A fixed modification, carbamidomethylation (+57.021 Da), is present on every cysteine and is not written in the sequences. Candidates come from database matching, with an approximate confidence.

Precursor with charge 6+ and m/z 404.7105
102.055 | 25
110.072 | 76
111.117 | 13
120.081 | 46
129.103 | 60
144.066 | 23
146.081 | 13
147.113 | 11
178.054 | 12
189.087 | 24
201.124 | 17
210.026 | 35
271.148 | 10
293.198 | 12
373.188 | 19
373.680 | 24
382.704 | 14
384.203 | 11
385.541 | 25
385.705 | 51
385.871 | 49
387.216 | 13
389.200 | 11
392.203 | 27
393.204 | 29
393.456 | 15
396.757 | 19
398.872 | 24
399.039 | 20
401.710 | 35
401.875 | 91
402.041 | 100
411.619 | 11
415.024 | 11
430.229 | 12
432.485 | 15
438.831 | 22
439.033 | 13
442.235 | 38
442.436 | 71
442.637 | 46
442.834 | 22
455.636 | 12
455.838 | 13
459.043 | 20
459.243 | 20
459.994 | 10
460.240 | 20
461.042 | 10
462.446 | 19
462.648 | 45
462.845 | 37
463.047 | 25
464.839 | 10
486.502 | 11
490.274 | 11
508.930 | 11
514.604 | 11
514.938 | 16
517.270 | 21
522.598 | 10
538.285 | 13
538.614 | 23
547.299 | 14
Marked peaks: 102.06 (immonium E) | 110.07 (immonium H) | 120.08 (immonium F) | 129.10 (y1-NH3) | 189.09 (a2) | 271.15 (y4-H2O++) | 293.20 (y2) | 373.19 (y6++) | 385.54 (y19^6) | 385.71 (y19^6 iso1) | 385.87 (y19^6 iso2) | 401.71 (precursor-H2O^6) | 401.88 (precursor-NH3^6) | 402.04 (precursor-NH3^6 iso1) | 514.60 (y12+++) | 514.94 (y12+++ iso1) | 522.60 (b13+++) | 538.29 (y13+++) | 547.30 (int RFKD)
Suggested sequence: DTHKSEIAHRFKDLGEEHFK-[-0.9840] [0.90]
PTMs: amidation on the C-terminus
Formula: C107H163N33O32
Precursor error: +2.1 ppm
Matched intensity: 43%
Bond coverage: 6 of 19
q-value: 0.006
Taxon: Bos taurus
Neutral mass: 2422.219 Da

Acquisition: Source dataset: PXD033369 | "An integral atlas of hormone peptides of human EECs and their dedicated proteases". Species of origin: Homo sapiens. Lysates: urea lysis, methanol/chloroform peptide extraction; supernatants acidified. Reduction/alkylation, Oasis HLB SPE. Nano-LC C18 (Poroshell 50 cm), 95 min gradient, Orbitrap Exploris 480 DDA, stepped HCD. Sample conditions: genotype: wild type. Enzyme field: none; sample not digested. Which instrument? Orbitrap Exploris 480.